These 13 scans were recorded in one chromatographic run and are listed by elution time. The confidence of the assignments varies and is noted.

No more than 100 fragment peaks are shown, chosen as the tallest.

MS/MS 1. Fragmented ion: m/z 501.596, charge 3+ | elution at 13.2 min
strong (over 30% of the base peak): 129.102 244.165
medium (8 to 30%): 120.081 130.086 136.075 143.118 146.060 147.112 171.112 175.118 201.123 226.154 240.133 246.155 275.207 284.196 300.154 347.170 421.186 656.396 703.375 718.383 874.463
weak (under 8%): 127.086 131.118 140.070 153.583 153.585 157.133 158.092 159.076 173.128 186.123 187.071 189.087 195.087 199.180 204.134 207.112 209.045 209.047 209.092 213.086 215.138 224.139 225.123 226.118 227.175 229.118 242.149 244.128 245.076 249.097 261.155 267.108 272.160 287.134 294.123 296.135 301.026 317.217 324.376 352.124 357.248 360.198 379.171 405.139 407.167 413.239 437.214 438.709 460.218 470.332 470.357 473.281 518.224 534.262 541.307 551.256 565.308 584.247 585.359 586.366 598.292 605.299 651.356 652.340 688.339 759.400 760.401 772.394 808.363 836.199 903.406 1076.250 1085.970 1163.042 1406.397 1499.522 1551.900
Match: KLEHGIQLYC(+57.02)NK (90%)
Fragment assignments: y1-H2O at 129.102 | y1-NH3 at 130.086 | imm. Y at 136.075 | y1 at 147.112 | y2-NH3 at 244.128 | y2 at 261.155 | y3 at 421.186 | b5 at 565.308 | y4 at 584.247 | y6-NH3 at 808.363

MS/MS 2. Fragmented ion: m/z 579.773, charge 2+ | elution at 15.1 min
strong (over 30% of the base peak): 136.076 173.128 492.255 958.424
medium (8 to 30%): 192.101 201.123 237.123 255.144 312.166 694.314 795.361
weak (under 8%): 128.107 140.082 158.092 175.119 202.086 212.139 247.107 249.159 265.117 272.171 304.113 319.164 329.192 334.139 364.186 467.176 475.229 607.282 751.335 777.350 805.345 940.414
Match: SIYTSDYGPR (99%)
Fragment assignments: imm. Y at 136.076 | y1-NH3 at 158.092 | a2 at 173.128 | y1 at 175.119 | b2 at 201.123 | internal YT-CO at 237.123 | internal YT-H2O at 247.107 | y2-NH3 at 255.144 | internal YT at 265.117 | y2 at 272.171 | internal TSD at 304.113 | y3-NH3 at 312.166 | y3 at 329.192 | b3 at 364.186 | internal YTSD at 467.176 | y4-NH3 at 475.229 | y4 at 492.255 | y5 at 607.282 | y6 at 694.314 | y7-H2O at 777.350 | y7 at 795.361 | y8-H2O at 940.414 | y8 at 958.424

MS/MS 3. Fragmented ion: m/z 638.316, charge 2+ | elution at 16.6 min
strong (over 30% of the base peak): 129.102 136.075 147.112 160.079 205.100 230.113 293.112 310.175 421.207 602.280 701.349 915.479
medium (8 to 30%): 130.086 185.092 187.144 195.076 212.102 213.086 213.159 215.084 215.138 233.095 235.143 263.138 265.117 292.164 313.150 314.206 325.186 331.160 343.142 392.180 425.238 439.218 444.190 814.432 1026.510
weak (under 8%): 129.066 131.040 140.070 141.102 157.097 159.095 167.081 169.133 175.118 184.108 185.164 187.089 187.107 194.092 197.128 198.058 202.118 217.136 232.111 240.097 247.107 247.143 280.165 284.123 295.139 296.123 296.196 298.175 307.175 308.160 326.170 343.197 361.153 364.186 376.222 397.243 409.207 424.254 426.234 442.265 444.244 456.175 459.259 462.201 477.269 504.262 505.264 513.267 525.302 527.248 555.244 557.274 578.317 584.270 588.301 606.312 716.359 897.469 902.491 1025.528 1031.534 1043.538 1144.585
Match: MTQTIVYEYK (99%)
Fragment assignments: y1-H2O at 129.102 | y1-NH3 at 130.086 | imm. Y at 136.075 | y1 at 147.112 | internal IV-CO at 185.164 | internal TI-CO at 187.144 | internal TI-H2O at 197.128 | internal TQ-CO at 202.118 | a2 at 205.100 | internal TQ-H2O at 212.102 | internal IV at 213.159 | b2-H2O at 215.084 | internal TI at 215.138 | internal TQ at 230.113 | b2 at 233.095 | internal VY-CO at 235.143 | internal VY at 263.138 | internal YE-CO at 265.117 | y2-H2O at 292.164 | internal YE at 293.112 | internal TIV-H2O at 296.196 | y2 at 310.175 | internal TQT-H2O at 313.150 | internal TIV at 314.206 | internal QTI-H2O at 325.186 | internal TQT at 331.160 | b3-H2O at 343.142 | internal QTI at 343.197 | b3 at 361.153 | internal IVY at 376.222 | internal VYE at 392.180 | y3-H2O at 421.207 | y3 at 439.218 | internal QTIV at 442.265 | b4-H2O at 444.190 | internal TQTI at 444.244 | internal YEY at 456.175 | b4 at 462.201 | internal TIVY at 477.269 | internal IVYE at 505.264 | y8-H2O^2 at 513.267 | internal VYEY at 555.244 | b5-H2O at 557.274 | y4-H2O at 584.270 | y4 at 602.280 | y5 at 701.349 | y6 at 814.432 | y7-H2O at 897.469 | y7 at 915.479 | y8-H2O at 1025.528 | y8-NH3 at 1026.510 | y8 at 1043.538 | y9 at 1144.585

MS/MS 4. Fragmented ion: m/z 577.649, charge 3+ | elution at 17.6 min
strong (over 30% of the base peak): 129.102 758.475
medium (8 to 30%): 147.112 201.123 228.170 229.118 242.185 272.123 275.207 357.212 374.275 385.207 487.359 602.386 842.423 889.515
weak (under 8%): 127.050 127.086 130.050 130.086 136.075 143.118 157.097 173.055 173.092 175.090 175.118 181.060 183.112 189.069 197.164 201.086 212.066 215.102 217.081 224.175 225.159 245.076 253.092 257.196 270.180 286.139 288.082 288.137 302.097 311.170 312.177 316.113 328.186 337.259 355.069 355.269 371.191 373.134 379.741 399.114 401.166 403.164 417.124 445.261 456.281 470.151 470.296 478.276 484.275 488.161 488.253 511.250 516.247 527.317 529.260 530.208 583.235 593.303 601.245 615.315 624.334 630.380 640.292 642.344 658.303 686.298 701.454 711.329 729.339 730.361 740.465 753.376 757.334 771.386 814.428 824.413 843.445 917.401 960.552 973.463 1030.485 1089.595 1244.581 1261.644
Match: LKLDGDEAMGVDIVKK (99%)
Fragment assignments: y1-H2O at 129.102 | y1-NH3 at 130.086 | y1 at 147.112 | b2-H2O at 224.175 | b2-NH3 at 225.159 | b2 at 242.185 | y2-H2O at 257.196 | internal GVD at 272.123 | y2 at 275.207 | internal LDG at 286.139 | internal DGD at 288.082 | internal MGV at 288.137 | internal GDE at 302.097 | internal DEA at 316.113 | internal VDI at 328.186 | b3-H2O at 337.259 | b3 at 355.269 | internal KLD at 357.212 | internal GDEA at 373.134 | y3 at 374.275 | y7^2 at 379.741 | internal GVDI at 385.207 | internal LDGD at 401.166 | internal MGVD at 403.164 | internal DGDE at 417.124 | y8^2 at 445.261 | internal DIVK at 456.281 | b4 at 470.296 | y4 at 487.359 | b5 at 527.317 | y5 at 602.386 | b6-H2O at 624.334 | b6 at 642.344 | y6 at 701.454 | y7-H2O at 740.465 | b7-H2O at 753.376 | y7 at 758.475 | b7 at 771.386 | a8 at 814.428 | b8-H2O at 824.413 | b8 at 842.423 | y8 at 889.515 | y9 at 960.552 | b9 at 973.463 | b10 at 1030.485 | y10 at 1089.595 | b12 at 1244.581 | y12 at 1261.644

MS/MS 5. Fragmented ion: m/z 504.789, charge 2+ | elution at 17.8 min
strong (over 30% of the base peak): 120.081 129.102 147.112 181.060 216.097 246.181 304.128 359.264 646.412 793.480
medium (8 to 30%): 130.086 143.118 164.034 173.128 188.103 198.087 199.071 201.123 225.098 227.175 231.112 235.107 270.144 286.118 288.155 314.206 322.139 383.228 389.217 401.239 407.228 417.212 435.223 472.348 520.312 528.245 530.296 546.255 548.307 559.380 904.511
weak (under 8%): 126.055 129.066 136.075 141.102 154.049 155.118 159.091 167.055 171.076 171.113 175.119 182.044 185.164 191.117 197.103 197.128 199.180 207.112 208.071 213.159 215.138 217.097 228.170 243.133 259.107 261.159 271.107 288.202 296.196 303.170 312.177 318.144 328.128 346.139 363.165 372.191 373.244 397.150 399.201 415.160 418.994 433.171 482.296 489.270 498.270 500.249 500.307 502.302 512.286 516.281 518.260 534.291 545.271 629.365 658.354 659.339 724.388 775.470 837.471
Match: SQFSSILVK (99%)
Fragment assignments: imm. F at 120.081 | y1-H2O at 129.102 | y1-NH3 at 130.086 | y1 at 147.112 | a2 at 188.103 | b2-H2O at 198.087 | b2-NH3 at 199.071 | b2 at 216.097 | y2-H2O at 228.170 | y2 at 246.181 | internal SSI-H2O at 270.144 | internal SSI at 288.155 | internal SIL-H2O at 296.196 | internal FSS-H2O at 304.128 | internal SIL at 314.206 | internal FSS at 322.139 | b3-NH3 at 346.139 | y3 at 359.264 | b3 at 363.165 | internal SSIL at 401.239 | b4-NH3 at 433.171 | internal FSSI at 435.223 | y4 at 472.348 | y5 at 559.380 | y6 at 646.412 | y7-H2O at 775.470 | y7 at 793.480 | y8-NH3 at 904.511

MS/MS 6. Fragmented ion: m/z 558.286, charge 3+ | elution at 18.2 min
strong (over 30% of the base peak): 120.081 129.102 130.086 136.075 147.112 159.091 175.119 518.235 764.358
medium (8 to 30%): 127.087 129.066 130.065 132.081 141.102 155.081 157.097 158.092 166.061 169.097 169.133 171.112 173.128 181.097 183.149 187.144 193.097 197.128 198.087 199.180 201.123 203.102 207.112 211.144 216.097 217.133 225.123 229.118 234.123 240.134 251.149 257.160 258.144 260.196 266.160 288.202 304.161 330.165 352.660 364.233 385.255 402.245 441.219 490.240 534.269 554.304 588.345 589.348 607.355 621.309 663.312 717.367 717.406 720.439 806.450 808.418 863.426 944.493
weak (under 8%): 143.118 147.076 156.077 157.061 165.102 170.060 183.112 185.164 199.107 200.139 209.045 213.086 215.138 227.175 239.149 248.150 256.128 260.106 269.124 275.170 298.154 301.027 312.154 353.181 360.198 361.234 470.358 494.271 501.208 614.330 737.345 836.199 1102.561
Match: APFGPTGTGGLYIHER (99%)
Fragment assignments: imm. F at 120.081 | imm. Y at 136.075 | a2 at 141.102 | y1-NH3 at 158.092 | b2 at 169.097 | y1 at 175.119 | internal GTG-H2O at 198.087 | internal GTG at 216.097 | internal GPT at 256.128 | b3-H2O at 298.154 | y2 at 304.161 | y3 at 441.219 | y4 at 554.304 | y5 at 717.367 | y8 at 944.493 | y10 at 1102.561

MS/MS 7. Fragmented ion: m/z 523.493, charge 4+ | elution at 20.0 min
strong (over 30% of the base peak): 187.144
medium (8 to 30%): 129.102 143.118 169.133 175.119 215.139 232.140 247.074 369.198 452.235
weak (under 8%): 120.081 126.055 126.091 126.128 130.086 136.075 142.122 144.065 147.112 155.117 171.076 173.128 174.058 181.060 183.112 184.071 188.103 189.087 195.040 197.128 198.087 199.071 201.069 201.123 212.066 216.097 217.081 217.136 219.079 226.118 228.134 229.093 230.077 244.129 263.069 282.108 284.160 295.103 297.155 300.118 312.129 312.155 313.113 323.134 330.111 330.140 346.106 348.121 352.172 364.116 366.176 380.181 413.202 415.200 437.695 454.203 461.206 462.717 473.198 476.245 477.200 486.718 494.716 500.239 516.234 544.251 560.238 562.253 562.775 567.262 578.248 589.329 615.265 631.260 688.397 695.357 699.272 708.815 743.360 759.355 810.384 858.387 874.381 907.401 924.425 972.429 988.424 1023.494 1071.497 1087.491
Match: TLMDTINNTVNDKDM(+15.99)HGR (99%)
Fragment assignments: internal TV-CO at 173.128 | y1 at 175.119 | internal TV-H2O at 183.112 | a2 at 187.144 | internal NT-CO at 188.103 | internal DT-CO at 189.087 | b2-H2O at 197.128 | internal NT-H2O at 198.087 | internal DT-H2O at 199.071 | internal TV at 201.123 | b2 at 215.139 | internal NT at 216.097 | internal DT at 217.081 | internal MD-CO at 219.079 | internal IN at 228.134 | internal NN at 229.093 | internal ND at 230.077 | y2 at 232.140 | internal DK at 244.129 | internal MD at 247.074 | internal DM(+15.99) at 263.069 | internal NNT-H2O at 312.129 | internal MDT-H2O at 330.111 | internal NNT at 330.140 | internal MDT at 348.121 | y3-NH3 at 352.172 | y3 at 369.198 | y6^2 at 380.181 | y7^2 at 437.695 | y4-CH4SO at 452.235 | b4 at 461.206 | y8-CH4SO^2 at 462.717 | internal NDKD at 473.198 | y8^2 at 494.716 | y4 at 516.234 | y9^2 at 544.251 | b5 at 562.253 | y5-CH4SO at 567.262 | y5 at 631.260 | y6-CH4SO at 695.357 | y12^2 at 708.815 | y6 at 759.355 | y7-CH4SO at 810.384 | y7 at 874.381 | y8-CH4SO at 924.425 | y8 at 988.424 | y9-CH4SO at 1023.494 | y9 at 1087.491

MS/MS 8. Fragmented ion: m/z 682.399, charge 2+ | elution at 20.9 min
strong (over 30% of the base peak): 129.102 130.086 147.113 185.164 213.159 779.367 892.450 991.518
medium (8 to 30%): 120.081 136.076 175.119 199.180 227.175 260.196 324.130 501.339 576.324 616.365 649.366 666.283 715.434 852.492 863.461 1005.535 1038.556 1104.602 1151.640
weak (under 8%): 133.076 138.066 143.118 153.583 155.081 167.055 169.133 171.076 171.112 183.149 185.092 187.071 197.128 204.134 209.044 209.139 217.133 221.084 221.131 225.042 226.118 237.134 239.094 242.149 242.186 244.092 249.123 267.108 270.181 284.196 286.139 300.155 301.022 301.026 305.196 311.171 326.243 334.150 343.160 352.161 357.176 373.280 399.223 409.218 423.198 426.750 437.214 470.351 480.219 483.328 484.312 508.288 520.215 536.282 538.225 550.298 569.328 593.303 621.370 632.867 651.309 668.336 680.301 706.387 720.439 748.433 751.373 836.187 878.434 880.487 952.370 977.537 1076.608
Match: VLLGEHVDQLIK (99%)
Fragment assignments: y1-H2O at 129.102 | y1-NH3 at 130.086 | internal LG-CO at 143.118 | y1 at 147.113 | internal LG at 171.112 | a2 at 185.164 | internal GE at 187.071 | internal LL-CO at 199.180 | internal HV-CO at 209.139 | b2 at 213.159 | internal LL at 227.175 | internal HV at 237.134 | internal QL at 242.149 | y2-H2O at 242.186 | internal DQ at 244.092 | y2 at 260.196 | internal EH at 267.108 | internal LLG at 284.196 | internal LGE at 300.155 | internal GEH at 324.130 | b3 at 326.243 | internal VDQ at 343.160 | internal HVD at 352.161 | internal DQL at 357.176 | y3 at 373.280 | internal GEHV at 423.198 | y7^2 at 426.750 | internal LGEH at 437.214 | internal HVDQ at 480.219 | y4-H2O at 483.328 | y4-NH3 at 484.312 | y4 at 501.339 | y10^2 at 576.324 | y5 at 616.365 | a6 at 621.370 | y11^2 at 632.867 | b6 at 649.366 | y6 at 715.434 | a7 at 720.439 | b7 at 748.433 | y7 at 852.492 | b8 at 863.461 | b9 at 991.518 | y9 at 1038.556 | a10 at 1076.608 | b10 at 1104.602 | y10 at 1151.640

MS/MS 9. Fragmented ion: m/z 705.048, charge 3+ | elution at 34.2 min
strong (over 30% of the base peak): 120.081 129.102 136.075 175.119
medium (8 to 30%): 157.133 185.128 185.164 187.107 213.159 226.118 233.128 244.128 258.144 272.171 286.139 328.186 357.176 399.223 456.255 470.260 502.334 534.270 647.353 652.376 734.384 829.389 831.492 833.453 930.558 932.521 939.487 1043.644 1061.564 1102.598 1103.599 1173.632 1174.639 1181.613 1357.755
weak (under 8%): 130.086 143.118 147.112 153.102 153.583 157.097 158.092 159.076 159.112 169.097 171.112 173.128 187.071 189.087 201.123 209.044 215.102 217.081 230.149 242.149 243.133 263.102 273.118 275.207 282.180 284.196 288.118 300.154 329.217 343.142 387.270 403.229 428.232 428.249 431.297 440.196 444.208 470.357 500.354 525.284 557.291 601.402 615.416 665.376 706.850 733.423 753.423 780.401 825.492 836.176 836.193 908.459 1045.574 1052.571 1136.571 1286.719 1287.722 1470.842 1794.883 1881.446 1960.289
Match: ARIDPVTGEIEVVSLMIDR (99%)
Fragment assignments: y1-NH3 at 158.092 | y1 at 175.119 | internal VTG at 258.144 | y2-NH3 at 273.118 | internal TGE at 288.118 | internal GEI at 300.154 | internal EVV at 328.186 | y3 at 403.229 | b4 at 456.255 | y4 at 534.270 | y5 at 647.353 | b6 at 652.376 | y6 at 734.384 | b7 at 753.423 | y7 at 833.453 | y8 at 932.521 | b9 at 939.487 | b10 at 1052.571 | y9 at 1061.564 | y10 at 1174.639 | b11 at 1181.613

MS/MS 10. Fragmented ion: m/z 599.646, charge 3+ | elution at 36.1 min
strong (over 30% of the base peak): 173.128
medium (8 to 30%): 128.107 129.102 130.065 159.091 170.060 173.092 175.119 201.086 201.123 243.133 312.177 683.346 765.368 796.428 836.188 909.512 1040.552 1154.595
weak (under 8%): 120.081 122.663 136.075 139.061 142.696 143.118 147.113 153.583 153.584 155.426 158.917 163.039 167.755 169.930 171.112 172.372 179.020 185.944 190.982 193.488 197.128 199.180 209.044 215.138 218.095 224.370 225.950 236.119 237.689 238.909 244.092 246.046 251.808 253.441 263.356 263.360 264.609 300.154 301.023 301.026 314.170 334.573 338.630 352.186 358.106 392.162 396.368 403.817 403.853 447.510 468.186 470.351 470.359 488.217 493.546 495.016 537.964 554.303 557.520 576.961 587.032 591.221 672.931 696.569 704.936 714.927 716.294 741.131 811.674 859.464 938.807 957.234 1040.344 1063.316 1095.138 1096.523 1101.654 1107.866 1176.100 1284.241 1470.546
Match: SIAELENMILELEHR (99%)
Fragment assignments: a2 at 173.128 | y1 at 175.119 | b2 at 201.123 | y2 at 312.177 | internal IAE at 314.170 | internal LENM at 488.217 | y4 at 554.303 | y5 at 683.346 | y6 at 796.428 | y7 at 909.512 | y8 at 1040.552 | y9 at 1154.595

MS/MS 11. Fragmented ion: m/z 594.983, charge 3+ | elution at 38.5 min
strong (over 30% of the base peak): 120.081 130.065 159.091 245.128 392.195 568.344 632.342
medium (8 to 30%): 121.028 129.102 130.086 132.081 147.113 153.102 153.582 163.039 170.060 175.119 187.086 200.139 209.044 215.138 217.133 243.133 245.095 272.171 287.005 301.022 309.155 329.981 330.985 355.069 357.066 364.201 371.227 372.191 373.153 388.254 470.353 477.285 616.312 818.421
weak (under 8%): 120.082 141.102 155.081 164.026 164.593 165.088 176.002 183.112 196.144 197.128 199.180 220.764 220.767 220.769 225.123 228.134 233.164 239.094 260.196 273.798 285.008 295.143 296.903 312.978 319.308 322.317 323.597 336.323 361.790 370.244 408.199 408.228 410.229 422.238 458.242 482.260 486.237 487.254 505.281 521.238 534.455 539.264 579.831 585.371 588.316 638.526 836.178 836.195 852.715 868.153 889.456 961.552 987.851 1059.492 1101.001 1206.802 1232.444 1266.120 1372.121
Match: ELFPFFIAWPM(+15.99)QLK (99%)
Fragment assignments: imm. F at 120.081 | y1-H2O at 129.102 | y1-NH3 at 130.086 | y1 at 147.113 | imm. W at 159.091 | a2 at 215.138 | b2-H2O at 225.123 | b2 at 243.133 | y2 at 260.196 | y3-H2O at 370.244 | y3-NH3 at 371.227 | b3-H2O at 372.191 | internal PM(+15.99)Q at 373.153 | y3 at 388.254 | internal FPF at 392.195 | internal FFI at 408.228 | internal PM(+15.99)QL at 486.237 | b4 at 487.254 | internal LFPF at 505.281 | internal FPFF at 539.264 | y5-CH4SO at 568.344 | b5-H2O at 616.312 | y5 at 632.342 | y6 at 818.421 | y7 at 889.456

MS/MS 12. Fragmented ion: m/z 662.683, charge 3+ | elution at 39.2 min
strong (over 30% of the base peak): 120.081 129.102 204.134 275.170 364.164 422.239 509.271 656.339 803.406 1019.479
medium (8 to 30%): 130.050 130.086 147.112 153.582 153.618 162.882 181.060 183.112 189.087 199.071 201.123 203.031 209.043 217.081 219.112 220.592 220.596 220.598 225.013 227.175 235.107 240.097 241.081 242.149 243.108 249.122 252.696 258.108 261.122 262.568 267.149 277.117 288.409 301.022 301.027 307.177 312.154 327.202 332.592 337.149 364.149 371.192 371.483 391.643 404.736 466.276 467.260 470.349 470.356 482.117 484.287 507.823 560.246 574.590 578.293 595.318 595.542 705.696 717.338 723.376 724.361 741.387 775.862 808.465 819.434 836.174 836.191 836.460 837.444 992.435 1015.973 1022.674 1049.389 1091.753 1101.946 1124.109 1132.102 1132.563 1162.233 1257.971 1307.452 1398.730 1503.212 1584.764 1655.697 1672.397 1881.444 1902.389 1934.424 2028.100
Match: QNKIEQILSEFFSFAGK (99%)
Fragment assignments: imm. F at 120.081 | y1-H2O at 129.102 | y1-NH3 at 130.086 | y1 at 147.112 | y2 at 204.134 | b2 at 243.108 | y3 at 275.170 | internal SEF at 364.149 | internal IEQ at 371.192 | y4 at 422.239 | b4-H2O at 466.276 | b4-NH3 at 467.260 | b4 at 484.287 | y5 at 509.271 | b5-H2O at 595.318 | y6 at 656.339 | b6-H2O at 723.376 | b6-NH3 at 724.361 | b6 at 741.387 | y7 at 803.406 | b7-H2O at 836.460 | b7-NH3 at 837.444 | y9 at 1019.479 | y10 at 1132.563

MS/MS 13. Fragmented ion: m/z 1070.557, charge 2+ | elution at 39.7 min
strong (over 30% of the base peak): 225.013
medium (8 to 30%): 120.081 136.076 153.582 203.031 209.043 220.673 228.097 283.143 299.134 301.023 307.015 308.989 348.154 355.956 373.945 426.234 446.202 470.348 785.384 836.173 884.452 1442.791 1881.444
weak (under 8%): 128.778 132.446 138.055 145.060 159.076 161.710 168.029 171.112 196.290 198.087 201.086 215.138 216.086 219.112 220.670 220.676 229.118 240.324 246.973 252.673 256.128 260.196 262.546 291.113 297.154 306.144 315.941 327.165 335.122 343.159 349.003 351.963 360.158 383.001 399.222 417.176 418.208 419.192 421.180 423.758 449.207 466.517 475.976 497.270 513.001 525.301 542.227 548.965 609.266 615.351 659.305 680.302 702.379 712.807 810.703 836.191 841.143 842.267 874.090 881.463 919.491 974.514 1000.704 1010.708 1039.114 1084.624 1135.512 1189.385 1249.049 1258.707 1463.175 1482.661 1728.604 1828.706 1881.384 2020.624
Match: TGSAFYAPSAAVVEMVEAVLK (60%)
Fragment assignments: imm. F at 120.081 | imm. Y at 136.076 | b2 at 159.076 | b3-H2O at 228.097 | y2 at 260.196 | b4-H2O at 299.134 | b5-H2O at 446.202 | b6-H2O at 609.266 | b7-H2O at 680.302 | y12 at 1258.707 | y14 at 1442.791

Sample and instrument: The study's record names Candidatus Kuenenia stuttgartensis and Candidatus Brocadia sapporoensis. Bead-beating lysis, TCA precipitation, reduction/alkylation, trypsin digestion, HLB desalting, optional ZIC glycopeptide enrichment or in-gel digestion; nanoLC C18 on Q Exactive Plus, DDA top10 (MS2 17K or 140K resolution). Sample details: material: enrichment culture biomass. Peptides were generated by digestion with trypsin. Fragmentation = HCD.